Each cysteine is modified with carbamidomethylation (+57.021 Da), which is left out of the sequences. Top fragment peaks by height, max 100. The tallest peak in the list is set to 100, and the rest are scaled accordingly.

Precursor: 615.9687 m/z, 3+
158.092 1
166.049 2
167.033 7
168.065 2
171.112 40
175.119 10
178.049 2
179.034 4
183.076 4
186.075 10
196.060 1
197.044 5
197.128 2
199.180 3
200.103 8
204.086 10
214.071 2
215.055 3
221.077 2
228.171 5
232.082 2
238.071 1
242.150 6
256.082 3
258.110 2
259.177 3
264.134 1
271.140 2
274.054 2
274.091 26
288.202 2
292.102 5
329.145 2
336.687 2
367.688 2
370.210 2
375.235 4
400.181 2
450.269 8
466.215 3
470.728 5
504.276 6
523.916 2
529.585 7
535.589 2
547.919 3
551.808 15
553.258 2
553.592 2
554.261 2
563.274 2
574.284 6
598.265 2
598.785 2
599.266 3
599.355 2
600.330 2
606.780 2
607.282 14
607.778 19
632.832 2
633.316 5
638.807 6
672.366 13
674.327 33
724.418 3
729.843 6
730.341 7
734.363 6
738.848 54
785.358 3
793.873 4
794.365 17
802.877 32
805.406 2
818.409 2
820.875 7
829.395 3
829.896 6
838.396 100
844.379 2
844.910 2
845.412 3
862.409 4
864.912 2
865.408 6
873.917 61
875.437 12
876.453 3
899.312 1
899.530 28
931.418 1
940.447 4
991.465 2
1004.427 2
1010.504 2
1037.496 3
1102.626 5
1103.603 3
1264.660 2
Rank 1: VAAQEAEREGATEETVR
Estimated probability: 0.99
Also possible: none close
Formula: C74H124N24O31; Calculated mass: 1844.8864 Da; Mass error: -1.2 ppm; Backbone bonds with an ion: 14 of 16; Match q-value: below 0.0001; Protein: Methylthioribose-1-phosphate isomerase (Mri1, G3HCZ4); Taxon: Cricetulus griseus
Peak labels: y1-NH3 = 158.09; b2 = 171.11; y1 = 175.12; internal AQ = 200.10; b3 = 242.15; internal QE = 258.11; internal AAQ = 271.14; internal AQE = 329.15; y6++ = 367.69; b4 = 370.21; y3 = 375.24; internal AAQE = 400.18; y4 = 504.28; y14+++ = 535.59; b6-NH3 = 553.26; y10++ = 574.28; b12-NH3++ = 598.79; y5 = 633.32; y11++ = 638.81; y12++ = 674.33; y13-H2O++ = 729.84; y13-NH3++ = 730.34; y6 = 734.36; y13++ = 738.85; y14-H2O++ = 793.87; y14-NH3++ = 794.37; y14++ = 802.88; y7 = 805.41; y15-H2O++ = 829.40; y15-H2O++ M+1 = 829.90; y15++ = 838.40; y16-H2O++ = 864.91; y16-NH3++ = 865.41; y16++ = 873.92; y9 = 991.47

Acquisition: Organism of origin: Cricetulus griseus. Sample conditions: strain: CHO-K1 (monoclonal antibody producing); material: cells; medium: SFM-II; treatment: 37 °C (no shift). Protease for the digest: trypsin. Note that the data were acquired on Orbitrap Eclipse with HCD fragmentation.